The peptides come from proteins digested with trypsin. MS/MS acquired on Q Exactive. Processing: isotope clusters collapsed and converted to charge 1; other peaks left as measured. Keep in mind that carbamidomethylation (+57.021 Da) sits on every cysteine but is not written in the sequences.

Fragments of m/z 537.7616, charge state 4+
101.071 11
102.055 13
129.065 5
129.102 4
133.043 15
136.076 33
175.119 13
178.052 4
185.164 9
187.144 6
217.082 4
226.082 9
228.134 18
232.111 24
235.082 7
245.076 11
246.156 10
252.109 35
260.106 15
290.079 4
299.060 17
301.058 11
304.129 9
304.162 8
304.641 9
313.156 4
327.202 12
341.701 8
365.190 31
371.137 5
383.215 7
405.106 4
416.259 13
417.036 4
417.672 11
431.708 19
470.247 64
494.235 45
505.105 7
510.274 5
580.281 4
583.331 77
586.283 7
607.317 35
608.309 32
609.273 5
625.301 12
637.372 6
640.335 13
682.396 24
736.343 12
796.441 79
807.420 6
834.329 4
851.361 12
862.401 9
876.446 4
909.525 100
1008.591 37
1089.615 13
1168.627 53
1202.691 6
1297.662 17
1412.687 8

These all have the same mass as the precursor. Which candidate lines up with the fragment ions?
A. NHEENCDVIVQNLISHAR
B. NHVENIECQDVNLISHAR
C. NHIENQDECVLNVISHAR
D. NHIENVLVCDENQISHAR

C

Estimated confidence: 0.99
Matched peaks: 101.071 is Q immonium, 102.055 is E immonium, 133.043 is C(cam) immonium, 175.119 is y1, 217.082 is internal DE-CO, 228.134 is y6 3+, 232.111 is internal CV-CO, 235.082 is b2-NH3, 245.076 is internal DE, 246.156 is y2, 252.109 is b2, 260.106 is internal CV, 290.079 is internal EC, 304.641 is b5 2+, 327.202 is internal VLN, 341.701 is y6 2+, 365.190 is b3, 383.215 is y3, 405.106 is internal DEC, 417.672 is b7-NH3 2+, 470.247 is y4, 494.235 is b4, 583.331 is y5, 640.335 is y11-H2O 2+, 682.396 is y6, 736.343 is b6, 796.441 is y7, 834.329 is b7-NH3, 851.361 is b7, 909.525 is y8, 1008.591 is y9, 1168.627 is y10, 1297.662 is y11, 1412.687 is y12